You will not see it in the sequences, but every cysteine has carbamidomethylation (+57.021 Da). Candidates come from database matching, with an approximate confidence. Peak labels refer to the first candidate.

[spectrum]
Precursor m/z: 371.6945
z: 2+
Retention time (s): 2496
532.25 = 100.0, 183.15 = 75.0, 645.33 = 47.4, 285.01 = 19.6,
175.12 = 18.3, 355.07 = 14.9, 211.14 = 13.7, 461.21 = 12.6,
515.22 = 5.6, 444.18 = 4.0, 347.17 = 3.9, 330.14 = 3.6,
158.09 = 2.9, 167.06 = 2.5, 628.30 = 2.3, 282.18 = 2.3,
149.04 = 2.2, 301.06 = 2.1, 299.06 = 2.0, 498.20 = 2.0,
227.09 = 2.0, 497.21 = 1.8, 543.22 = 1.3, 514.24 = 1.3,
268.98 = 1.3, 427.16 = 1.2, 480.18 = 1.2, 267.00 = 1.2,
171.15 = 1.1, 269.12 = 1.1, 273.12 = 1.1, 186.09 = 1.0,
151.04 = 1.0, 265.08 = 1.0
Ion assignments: {"y1": 175.12, "y3": 347.17, "y4": 461.21, "y5": 532.25, "y6": 645.33, "b2": 211.14, "b3": 282.18, "y1-NH3": 158.09, "y2-NH3": 273.12, "y3-NH3": 330.14, "y4-NH3": 444.18, "y5-H2O": 514.24, "y5-NH3": 515.22, "y6-NH3": 628.30, "a2": 183.15, "int. AN": 186.09}
Candidate: PIANGDR [99%]
Mods: none | Mass error: -3.4 ppm | Matched intensity: 83% | Bonds covered: 5 of 6 | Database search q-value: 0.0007 | Measured neutral mass: 741.374 Da

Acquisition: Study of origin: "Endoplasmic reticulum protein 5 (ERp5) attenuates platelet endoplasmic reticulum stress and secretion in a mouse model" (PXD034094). The sample under study is from Mus musculus. Sample conditions: genotype: wild type; material: platelet releasate; treatment: thrombin 0.5 U/ml; time: 5 min; sex: male. Proteolysis was carried out with trypsin. The instrument was Q Exactive HF, and the fragmentation method was HCD.